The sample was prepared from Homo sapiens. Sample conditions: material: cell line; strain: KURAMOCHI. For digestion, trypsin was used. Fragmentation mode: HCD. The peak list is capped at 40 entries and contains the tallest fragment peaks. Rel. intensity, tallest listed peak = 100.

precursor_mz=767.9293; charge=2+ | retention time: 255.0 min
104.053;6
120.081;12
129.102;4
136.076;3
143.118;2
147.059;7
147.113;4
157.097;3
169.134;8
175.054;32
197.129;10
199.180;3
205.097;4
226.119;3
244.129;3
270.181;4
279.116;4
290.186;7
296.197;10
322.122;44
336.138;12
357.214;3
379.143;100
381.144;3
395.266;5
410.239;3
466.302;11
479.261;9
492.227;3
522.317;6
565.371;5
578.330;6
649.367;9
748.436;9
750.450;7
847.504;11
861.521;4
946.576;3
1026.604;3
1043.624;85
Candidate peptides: {"[Carbamyl]-MFGIPVVVAVNAFK": "near certain, 99%"}
Modifications: carbamylation on the N-terminus; Theoretical neutral mass: 1533.8378 Da; Precursor mass error: +4.1 ppm; Backbone bonds with an ion: 11 of 13; From protein: C-1-tetrahydrofolate synthase, cytoplasmic (MTHFD1, P11586); Protein positions: 747-760; Residues the ladder does not order: N11-F13
Peak assignments:
- 104.053: immonium M
- 120.081: immonium F
- 129.102: y1-H2O
- 147.059: a1
- 147.113: y1
- 169.134: int(PV-CO)
- 175.054: b1
- 197.129: int(PV)
- 205.097: int(FG)
- 270.181: int(VVA)
- 296.197: int(PVV)
- 322.122: b2
- 379.143: b3
- 395.266: int(PVVV)
- 466.302: int(PVVVA)
- 479.261: y4
- 492.227: b4
- 522.317: y10 2+
- 565.371: int(PVVVAV)
- 578.330: y5
- 649.367: y6
- 748.436: y7
- 847.504: y8
- 946.576: y9
- 1026.604: y10-NH3
- 1043.624: y10